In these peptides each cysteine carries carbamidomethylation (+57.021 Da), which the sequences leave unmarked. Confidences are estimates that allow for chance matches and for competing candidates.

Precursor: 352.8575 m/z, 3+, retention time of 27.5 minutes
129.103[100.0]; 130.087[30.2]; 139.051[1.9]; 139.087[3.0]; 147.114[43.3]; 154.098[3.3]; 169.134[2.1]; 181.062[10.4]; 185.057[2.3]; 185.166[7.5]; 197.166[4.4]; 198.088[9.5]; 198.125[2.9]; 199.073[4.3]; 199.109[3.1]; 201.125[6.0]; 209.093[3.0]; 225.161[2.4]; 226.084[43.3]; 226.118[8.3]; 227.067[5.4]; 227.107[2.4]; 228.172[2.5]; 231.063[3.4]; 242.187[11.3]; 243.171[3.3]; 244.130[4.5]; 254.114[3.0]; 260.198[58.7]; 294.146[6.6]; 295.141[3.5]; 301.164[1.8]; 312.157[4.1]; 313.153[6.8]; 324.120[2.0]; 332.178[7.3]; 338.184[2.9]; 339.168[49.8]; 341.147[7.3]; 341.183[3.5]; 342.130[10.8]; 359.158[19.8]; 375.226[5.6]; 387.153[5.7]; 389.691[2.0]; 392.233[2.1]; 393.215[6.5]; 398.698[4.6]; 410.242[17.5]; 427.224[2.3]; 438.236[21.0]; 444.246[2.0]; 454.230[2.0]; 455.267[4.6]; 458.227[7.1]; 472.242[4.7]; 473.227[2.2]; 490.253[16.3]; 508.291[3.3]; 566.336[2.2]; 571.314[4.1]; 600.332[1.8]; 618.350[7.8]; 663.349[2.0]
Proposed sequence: [Gln->pyro-Glu]-QDLVKDDIK
Probability: 99%
Modified residues: cyclisation to pyroglutamate on the N-terminus
Chemical formula: C46H77N11O17
Precursor mass error: +0.7 ppm
Backbone bonds with an ion: 6 of 8
Order not shown by the fragments: Q1-D2, L3-V4
Annotated peaks: y1 147.114 | y2 260.198 | y3 375.226 | y4 490.253 | y5 618.350 | b2 227.067 | y1-H2O 129.103 | y1-NH3 130.087 | y2-H2O 242.187 | y2-NH3 243.171 | y4-H2O 472.242 | y4-NH3 473.227 | y5-H2O 600.332 | y5-NH3++ 301.164 | a2 199.073 | a3 312.157 | int KDD 359.158 | int VKDD 458.227

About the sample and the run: Sample: Homo sapiens. Peptides were generated by digestion with trypsin. Peptide fragmentation: HCD.